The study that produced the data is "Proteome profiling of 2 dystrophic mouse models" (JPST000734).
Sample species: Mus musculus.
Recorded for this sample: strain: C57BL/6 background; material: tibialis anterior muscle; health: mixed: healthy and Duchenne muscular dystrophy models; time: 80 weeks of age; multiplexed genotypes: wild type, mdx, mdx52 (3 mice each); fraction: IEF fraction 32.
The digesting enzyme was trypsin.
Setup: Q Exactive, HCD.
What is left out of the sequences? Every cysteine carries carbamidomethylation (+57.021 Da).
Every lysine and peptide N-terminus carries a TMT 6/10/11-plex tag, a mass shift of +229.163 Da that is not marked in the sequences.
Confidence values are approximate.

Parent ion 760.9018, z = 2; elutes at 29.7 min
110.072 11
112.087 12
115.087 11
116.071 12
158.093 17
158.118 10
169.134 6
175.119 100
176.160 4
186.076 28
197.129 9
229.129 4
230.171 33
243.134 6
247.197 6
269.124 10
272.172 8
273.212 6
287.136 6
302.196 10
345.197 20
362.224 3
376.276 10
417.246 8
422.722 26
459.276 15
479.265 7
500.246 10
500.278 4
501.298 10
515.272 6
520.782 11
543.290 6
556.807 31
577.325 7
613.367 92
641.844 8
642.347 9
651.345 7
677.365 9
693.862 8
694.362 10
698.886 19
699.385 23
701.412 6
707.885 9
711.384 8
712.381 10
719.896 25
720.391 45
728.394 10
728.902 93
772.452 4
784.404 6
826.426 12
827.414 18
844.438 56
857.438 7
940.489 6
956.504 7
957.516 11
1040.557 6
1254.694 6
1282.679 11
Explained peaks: 175.119: y1, 417.246: y3, 677.365: y5, 345.197: b1, 501.298: b2, 844.438: b5, 422.722: b5^2, 957.516: b6, 479.265: b6^2, 158.093: y1-17, 287.136: y2-17, 613.367: y5-64, 728.394: y6-64, 857.438: y7-64, 956.504: y8-64, 712.381: b4-17, 826.426: b5-18, 827.414: b5-17, 940.489: b6-17, 1040.557: b7-64, 1282.679: b9-64, 728.902: precursor-64^2, 500.246: int. RVED, 112.087: imm(R-17), 230.171: cleaved tag
Top candidate: DRVEDLM(ox)LER
Estimated confidence: 0.99
Alternatives: n/a
PTMs: oxidation on M7
Calculated monoisotopic mass: 1519.7867 Da
Precursor error: +1.5 ppm
Explained intensity: 58%
Bond coverage: 6 of 9
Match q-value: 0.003
Stretches of unproven order: V3-D5, L8-E9